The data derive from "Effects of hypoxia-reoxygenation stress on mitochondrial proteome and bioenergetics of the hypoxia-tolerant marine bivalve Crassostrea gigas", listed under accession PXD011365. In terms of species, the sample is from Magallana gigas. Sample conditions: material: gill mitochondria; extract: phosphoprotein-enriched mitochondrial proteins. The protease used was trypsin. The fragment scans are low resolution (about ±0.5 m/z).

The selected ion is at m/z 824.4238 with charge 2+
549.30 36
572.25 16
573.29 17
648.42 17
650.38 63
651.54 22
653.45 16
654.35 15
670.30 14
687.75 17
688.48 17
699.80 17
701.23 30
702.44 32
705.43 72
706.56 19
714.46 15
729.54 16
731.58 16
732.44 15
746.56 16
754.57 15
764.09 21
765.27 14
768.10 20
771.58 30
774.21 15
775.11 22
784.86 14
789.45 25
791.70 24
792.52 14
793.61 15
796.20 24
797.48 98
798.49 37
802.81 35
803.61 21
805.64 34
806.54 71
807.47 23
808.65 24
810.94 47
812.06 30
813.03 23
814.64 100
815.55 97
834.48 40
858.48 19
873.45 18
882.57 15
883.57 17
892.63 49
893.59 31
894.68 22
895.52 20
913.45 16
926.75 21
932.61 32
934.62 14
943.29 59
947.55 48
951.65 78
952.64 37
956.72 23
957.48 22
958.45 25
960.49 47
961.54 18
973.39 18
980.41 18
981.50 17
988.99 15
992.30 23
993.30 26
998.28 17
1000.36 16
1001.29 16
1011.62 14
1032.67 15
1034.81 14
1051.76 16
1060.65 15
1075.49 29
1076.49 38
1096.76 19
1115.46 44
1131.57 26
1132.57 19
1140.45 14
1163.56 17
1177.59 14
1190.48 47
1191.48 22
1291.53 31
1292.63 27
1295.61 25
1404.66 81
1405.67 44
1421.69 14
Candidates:
1. ILEDTEIEGYQIPK, 99%
Modified residues: none
Chemical formula: C74H118N16O26
Calculated mass: 1646.8403 Da
Cleavages seen: 12 of 13
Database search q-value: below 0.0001
Measured neutral mass: 1646.833 Da
Fragment assignments:
y5: 648.42
y6: 705.43
y7: 834.48
y8: 947.55
y9: 1076.49
y10: 1177.59
y11: 1292.63
y12: 1421.69
y13(2+): 768.10
b5: 572.25
b6: 701.23
b10: 1163.56
b11: 1291.53
b12: 1404.66
y6 M+1: 706.56
b12 M+1: 1405.67